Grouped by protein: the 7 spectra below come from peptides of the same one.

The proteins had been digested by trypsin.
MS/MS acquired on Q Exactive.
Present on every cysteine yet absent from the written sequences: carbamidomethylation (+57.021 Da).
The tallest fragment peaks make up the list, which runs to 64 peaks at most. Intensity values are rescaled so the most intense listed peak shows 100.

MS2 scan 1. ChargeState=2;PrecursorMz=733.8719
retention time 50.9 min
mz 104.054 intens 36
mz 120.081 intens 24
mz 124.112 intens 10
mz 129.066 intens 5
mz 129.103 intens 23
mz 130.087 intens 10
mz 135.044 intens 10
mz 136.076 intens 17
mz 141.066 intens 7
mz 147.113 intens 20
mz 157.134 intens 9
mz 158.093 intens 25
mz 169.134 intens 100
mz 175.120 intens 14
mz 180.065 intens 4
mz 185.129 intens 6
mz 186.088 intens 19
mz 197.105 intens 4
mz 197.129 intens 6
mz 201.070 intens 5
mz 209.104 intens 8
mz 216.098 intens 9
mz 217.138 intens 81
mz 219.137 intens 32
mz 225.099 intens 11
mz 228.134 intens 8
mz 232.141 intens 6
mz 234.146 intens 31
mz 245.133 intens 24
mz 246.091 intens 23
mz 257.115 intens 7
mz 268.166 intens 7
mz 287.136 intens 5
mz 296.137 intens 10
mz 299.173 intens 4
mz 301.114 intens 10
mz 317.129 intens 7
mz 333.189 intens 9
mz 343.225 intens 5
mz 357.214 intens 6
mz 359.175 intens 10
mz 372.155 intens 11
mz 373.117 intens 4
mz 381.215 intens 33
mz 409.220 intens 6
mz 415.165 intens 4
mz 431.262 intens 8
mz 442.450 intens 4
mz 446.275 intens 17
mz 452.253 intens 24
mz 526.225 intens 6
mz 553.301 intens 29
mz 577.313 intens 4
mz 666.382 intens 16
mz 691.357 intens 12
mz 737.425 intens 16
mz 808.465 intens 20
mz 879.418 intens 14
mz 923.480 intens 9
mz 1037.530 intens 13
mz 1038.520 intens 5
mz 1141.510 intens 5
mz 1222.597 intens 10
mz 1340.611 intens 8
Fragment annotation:
- 147.11: y1 +K
- 234.15: y2 +S
- 381.22: y3 +F
- 452.25: y4 +A
- 553.30: y5 +T
- 666.38: y6 +L
- 737.43: y7 +A
- 808.47: y8 +A
- 923.48: y9 +D
- 1037.53: y10 +N
- 1222.60: y12 +NA
- 245.13: b2 +IM
- 359.18: b3 +N
- 129.10: y1-H2O
- 130.09: y1-NH3
- 217.14: a2
- 157.13: internal AL-CO
- 158.09: internal NA-CO
- 185.13: internal AL
- 186.09: internal NA
- 246.09: internal MN
- 301.11: internal AND
- 317.13: internal MNA
- 357.21: internal AALT
- 372.16: internal ANDA
- 104.05: immonium M
- 120.08: immonium F
Interpretation: IMNANDAALTAFSK
Probability correct: 0.99

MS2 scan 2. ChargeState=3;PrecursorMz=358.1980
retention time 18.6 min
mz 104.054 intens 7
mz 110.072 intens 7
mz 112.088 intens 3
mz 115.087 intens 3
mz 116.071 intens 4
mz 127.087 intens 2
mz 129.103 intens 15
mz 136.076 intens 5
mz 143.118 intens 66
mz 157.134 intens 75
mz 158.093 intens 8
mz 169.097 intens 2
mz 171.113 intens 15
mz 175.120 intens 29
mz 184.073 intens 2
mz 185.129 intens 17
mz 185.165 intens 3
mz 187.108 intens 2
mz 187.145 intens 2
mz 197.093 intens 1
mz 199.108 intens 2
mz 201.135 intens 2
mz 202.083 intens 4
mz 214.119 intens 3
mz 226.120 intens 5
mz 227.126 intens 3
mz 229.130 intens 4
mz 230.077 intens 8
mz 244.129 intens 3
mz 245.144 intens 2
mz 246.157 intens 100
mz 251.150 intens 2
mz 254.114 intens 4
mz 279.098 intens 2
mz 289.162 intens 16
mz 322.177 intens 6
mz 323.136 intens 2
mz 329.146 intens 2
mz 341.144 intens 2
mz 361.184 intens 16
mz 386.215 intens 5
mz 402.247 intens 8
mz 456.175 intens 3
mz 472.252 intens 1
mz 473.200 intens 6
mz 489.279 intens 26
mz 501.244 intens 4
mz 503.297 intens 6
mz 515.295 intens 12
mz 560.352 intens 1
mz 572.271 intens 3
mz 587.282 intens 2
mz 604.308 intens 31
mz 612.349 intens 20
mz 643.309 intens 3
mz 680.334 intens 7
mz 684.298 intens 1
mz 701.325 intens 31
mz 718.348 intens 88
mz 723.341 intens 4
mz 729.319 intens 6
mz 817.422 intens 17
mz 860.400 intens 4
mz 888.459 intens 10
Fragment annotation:
- 175.12: y1 +R
- 246.16: y2 +A
- 361.18: y3 +D
- 489.28: y4 +K
- 245.14: y4++
- 604.31: y5 +D
- 718.35: y6 +N
- 817.42: y7 +V
- 888.46: y8 +A
- 185.13: b2 +AL
- 158.09: y1-NH3
- 229.13: y2-NH3
- 472.25: y4-NH3
- 587.28: y5-NH3
- 701.33: y6-NH3
- 157.13: a2
- 143.12: internal AV-CO
- 171.11: internal AV
- 202.08: internal ND-CO
- 214.12: internal VN
- 230.08: internal ND
- 244.13: internal DK
- 329.15: internal VND
- 473.20: internal NDKD
- 112.09: immonium R-NH3
Interpretation: ALAVNDKDAR
Probability correct: 0.99

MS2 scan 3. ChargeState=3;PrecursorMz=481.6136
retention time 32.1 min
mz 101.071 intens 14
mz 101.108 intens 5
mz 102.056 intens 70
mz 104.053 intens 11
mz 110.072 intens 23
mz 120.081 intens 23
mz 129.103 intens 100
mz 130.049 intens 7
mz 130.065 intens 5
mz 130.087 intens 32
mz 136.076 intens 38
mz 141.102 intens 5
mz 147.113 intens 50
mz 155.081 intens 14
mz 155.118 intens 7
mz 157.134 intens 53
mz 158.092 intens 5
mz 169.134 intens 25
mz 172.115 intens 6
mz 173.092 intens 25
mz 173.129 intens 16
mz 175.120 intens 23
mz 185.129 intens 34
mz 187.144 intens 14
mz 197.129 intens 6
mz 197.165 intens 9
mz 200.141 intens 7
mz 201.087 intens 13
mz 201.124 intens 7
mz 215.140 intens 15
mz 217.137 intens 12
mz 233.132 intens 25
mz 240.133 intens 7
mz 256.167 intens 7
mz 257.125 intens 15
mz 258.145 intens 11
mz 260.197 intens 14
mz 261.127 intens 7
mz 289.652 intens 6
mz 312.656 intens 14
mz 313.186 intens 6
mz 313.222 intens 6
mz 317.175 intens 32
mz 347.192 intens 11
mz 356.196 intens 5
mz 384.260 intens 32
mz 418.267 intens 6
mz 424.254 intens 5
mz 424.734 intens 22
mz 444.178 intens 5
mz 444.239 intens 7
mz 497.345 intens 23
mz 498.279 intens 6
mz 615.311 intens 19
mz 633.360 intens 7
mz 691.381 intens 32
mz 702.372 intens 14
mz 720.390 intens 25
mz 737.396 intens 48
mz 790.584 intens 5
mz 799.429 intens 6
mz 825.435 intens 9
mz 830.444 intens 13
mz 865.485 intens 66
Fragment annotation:
- 147.11: y1 +K
- 260.20: y2 +L
- 418.27: y4 +SA
- 633.36: y6 +NT
- 720.39: y7 +S
- 200.14: b2 +KA
- 313.22: b3 +L
- 384.26: b4 +A
- 497.35: b5 +L
- 129.10: y1-H2O
- 130.09: y1-NH3
- 201.12: y4-NH3++
- 799.43: y8-H2O
- 101.11: a1
- 102.06: immonium E
Interpretation: KALALEPSNTSALK
Probability correct: 0.99

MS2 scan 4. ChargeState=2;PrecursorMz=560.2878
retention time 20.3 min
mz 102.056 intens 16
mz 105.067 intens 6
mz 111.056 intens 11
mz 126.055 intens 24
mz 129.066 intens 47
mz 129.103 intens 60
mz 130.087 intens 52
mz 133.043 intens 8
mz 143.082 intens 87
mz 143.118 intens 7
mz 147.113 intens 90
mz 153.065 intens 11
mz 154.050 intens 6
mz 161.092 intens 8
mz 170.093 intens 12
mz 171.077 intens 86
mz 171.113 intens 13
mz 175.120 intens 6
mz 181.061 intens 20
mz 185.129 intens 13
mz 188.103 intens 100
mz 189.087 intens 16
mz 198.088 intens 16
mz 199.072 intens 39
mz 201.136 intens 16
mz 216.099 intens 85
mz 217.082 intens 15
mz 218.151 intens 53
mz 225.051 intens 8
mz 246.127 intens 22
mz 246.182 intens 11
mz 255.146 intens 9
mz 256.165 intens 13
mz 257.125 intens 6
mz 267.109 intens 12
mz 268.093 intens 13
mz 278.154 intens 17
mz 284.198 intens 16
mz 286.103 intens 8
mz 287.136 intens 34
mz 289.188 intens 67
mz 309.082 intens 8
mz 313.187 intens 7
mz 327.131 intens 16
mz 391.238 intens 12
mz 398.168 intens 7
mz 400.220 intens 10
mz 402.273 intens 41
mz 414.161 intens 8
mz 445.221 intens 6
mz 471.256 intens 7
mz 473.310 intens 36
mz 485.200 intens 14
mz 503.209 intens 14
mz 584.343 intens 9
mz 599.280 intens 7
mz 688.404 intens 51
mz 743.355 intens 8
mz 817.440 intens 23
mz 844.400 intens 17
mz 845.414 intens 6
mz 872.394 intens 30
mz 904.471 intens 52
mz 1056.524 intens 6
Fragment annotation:
- 147.11: y1 +K
- 218.15: y2 +A
- 289.19: y3 +A
- 402.27: y4 +L
- 473.31: y5 +A
- 688.40: y7 +SQ
- 817.44: y8 +E
- 904.47: y9 +S
- 216.10: b2 +NT
- 129.10: y1-H2O
- 130.09: y1-NH3
- 584.34: y6-NH3
- 400.22: y8-H2O++
- 198.09: b2-H2O
- 199.07: b2-NH3
- 286.10: b3-NH3
- 414.16: b4-H2O
- 188.10: a2
- 143.08: internal AA
- 161.09: internal TS-CO
- 171.08: internal TS-H2O
- 185.13: internal AL
- 189.09: internal TS
- 217.08: internal SE
- 256.17: internal ALA
- 287.14: internal SQA
- 313.19: internal QAL
- 102.06: immonium E
Interpretation: NTSESQALAAK
Probability correct: 0.99

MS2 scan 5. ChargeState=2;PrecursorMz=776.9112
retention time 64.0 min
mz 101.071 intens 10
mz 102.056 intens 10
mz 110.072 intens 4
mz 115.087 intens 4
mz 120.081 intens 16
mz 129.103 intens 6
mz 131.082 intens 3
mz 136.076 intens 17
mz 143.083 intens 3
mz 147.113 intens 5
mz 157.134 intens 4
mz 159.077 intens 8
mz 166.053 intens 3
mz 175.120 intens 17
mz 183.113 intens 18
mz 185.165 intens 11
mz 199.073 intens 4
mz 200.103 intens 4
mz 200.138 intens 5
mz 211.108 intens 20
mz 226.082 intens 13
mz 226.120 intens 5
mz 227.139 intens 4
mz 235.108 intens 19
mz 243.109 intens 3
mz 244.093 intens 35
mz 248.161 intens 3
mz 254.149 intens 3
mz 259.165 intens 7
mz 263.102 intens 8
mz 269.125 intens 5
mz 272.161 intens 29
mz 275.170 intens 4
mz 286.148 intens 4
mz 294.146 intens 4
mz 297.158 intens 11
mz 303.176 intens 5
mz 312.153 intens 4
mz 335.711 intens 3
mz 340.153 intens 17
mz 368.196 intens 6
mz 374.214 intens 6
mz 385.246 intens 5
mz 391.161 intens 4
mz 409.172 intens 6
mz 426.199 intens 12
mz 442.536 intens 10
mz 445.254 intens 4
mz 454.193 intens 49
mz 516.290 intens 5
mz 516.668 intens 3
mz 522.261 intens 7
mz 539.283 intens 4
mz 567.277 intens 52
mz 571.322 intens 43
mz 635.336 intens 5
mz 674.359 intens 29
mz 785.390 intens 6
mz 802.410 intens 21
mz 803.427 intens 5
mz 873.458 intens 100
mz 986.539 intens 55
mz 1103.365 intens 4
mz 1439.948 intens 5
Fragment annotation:
- 175.12: y1 +R
- 303.18: y2 +Q
- 374.21: y3 +A
- 445.25: y4 +A
- 516.29: y5 +A
- 674.36: y7 +GT
- 802.41: y8 +Q
- 873.46: y9 +A
- 986.54: y10 +I
- 211.11: b2 +[Gln->pyro-Glu]-QV
- 340.15: b3 +E
- 454.19: b4 +N
- 567.28: b5 +L
- 286.15: y2-NH3
- 785.39: y8-NH3
- 183.11: a2
- 312.15: a3
- 426.20: a4
- 539.28: a5
- 115.09: internal AA-CO
- 143.08: internal AA
- 200.10: internal AQ
- 226.08: internal EN-H2O
- 244.09: internal EN
- 101.07: immonium Q
- 102.06: immonium E
Interpretation: [Gln->pyro-Glu]-QVENLIAQGTAAAQR
Probability correct: 0.99
Probably mixed in: SALLVSGIAAVPGAAAGK/2 at m/z 776.96, with y1 147.11, b2 159.08, b3 272.16, y3 275.17, b4 385.25, y7 571.32

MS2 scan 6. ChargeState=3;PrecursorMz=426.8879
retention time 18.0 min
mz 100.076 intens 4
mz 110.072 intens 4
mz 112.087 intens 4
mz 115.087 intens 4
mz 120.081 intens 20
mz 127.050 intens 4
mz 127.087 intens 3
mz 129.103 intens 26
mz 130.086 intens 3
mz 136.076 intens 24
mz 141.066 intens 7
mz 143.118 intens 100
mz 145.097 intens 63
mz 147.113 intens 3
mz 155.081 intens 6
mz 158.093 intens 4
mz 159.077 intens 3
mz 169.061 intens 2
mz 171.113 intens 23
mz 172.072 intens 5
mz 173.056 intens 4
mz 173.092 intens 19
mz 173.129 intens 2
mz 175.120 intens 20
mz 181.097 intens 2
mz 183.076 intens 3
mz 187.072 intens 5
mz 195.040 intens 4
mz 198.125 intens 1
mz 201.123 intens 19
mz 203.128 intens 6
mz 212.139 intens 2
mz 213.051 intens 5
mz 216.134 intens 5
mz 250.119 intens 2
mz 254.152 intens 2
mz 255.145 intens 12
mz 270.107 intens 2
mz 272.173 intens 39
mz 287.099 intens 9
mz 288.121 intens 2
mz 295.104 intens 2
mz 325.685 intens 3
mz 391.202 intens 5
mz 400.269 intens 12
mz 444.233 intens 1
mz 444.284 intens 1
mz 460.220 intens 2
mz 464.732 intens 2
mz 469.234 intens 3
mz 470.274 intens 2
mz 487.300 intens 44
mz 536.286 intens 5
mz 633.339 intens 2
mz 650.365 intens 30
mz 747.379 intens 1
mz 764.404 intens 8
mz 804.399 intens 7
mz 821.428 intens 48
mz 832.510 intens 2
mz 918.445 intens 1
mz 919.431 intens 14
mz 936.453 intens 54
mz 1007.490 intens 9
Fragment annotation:
- 175.12: y1 +R
- 272.17: y2 +P
- 400.27: y3 +K
- 487.30: y4 +S
- 650.37: y5 +Y
- 325.69: y5++
- 764.40: y6 +N
- 821.43: y7 +G
- 936.45: y8 +D
- 171.11: b2 +AV
- 1007.49: b10
- 158.09: y1-NH3
- 255.15: y2-NH3
- 470.27: y4-NH3
- 633.34: y5-NH3
- 747.38: y6-NH3
- 804.40: y7-NH3
- 918.45: y8-H2O
- 919.43: y8-NH3
- 460.22: y8-NH3++
- 254.15: b3-H2O
- 143.12: a2
- 145.10: internal TA-CO
- 155.08: internal TA-H2O
- 159.08: internal AD-CO
- 172.07: internal GN
- 173.06: internal DG
- 173.09: internal TA
- 173.13: internal VT-CO
- 187.07: internal AD
- 198.13: internal SK-H2O
- 201.12: internal VT
- 216.13: internal SK
- 270.11: internal TAD-H2O
- 287.10: internal DGN
- 288.12: internal TAD
- 112.09: immonium R-NH3
- 136.08: immonium Y
Interpretation: AVTADGNYSKPR
Probability correct: 0.99

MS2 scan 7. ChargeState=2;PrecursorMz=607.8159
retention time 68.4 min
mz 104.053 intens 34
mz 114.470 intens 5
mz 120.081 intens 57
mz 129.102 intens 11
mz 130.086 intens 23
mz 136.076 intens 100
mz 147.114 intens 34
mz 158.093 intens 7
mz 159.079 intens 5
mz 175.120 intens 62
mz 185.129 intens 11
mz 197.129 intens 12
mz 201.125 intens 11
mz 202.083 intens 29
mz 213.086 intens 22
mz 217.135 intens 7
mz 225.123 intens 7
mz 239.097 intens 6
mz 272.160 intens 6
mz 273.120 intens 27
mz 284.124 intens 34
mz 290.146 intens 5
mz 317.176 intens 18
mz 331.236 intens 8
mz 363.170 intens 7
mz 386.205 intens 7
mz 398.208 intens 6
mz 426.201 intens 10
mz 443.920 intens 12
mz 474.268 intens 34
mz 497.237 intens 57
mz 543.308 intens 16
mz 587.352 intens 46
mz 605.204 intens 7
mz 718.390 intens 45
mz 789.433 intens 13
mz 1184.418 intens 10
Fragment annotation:
- 175.12: y1 +R
- 290.15: y2 +D
- 474.27: y4 +AL
- 587.35: y5 +L
- 718.39: y6 +M
- 789.43: y7 +A
- 225.12: b2 +[Gln->pyro-Glu]-QL
- 426.20: b4 +SN
- 497.24: b5 +A
- 158.09: y1-NH3
- 273.12: y2-NH3
- 386.21: y3-NH3
- 197.13: a2
- 185.13: internal LA
- 201.13: internal LS
- 202.08: internal SN
- 104.05: immonium M
Interpretation: [Gln->pyro-Glu]-QLSNAMLALDR
Probability correct: 0.99

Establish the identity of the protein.
Uncharacterized protein (HMPREF9195_01049, A0AA87TF90, Treponema medium).

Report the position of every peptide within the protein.
QVENLIAQGTAAAQR (40-54), QLSNAMLALDR (56-66), NTSESQALAAK (121-131), IMNANDAALTAFSK (379-392), KALALEPSNTSALK (426-439), ALAVNDKDAR (495-504), AVTADGNYSKPR (529-540).

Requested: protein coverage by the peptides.
87 of 685 residues (13%).